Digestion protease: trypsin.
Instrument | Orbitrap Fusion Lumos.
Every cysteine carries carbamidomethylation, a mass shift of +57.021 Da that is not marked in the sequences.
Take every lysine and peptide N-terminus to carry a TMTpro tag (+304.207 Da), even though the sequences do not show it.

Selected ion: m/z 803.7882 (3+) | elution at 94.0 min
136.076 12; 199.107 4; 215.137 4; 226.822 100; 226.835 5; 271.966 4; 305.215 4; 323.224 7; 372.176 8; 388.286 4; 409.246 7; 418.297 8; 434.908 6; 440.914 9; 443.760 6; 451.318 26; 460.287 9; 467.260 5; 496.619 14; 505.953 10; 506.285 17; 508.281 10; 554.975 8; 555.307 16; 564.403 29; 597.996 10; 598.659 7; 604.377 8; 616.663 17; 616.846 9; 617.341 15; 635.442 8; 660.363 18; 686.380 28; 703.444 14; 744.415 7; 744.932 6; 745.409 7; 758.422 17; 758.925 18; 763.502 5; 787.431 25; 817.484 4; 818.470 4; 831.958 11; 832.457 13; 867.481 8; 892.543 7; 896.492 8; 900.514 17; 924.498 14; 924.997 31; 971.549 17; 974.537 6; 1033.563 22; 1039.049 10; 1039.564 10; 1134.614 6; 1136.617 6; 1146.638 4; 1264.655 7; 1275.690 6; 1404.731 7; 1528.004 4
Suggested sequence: IWVNSELEEIEQALK [high]
Modified residues: only the fixed ones
Chemical formula: C97[13C]14H179N21[15N]4O33
Calculated mass: 2408.3448 Da
Share of listed intensity explained: 22%
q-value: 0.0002
Neutral mass: 2408.343 Da
Stretches of unproven order: S5-E6
Fragment annotation: 564.403 y2; 451.318 y1; 1033.563 b6; 703.444 b3; 418.297 b1; 372.176 internal ELE; 604.377 b2; 635.442 y3; 744.415 y10-H2O²⁺; 1404.731 b9; 892.543 y5; 1275.690 b8; 763.502 y4; 817.484 b4; 1146.638 b7; 305.215 intact tag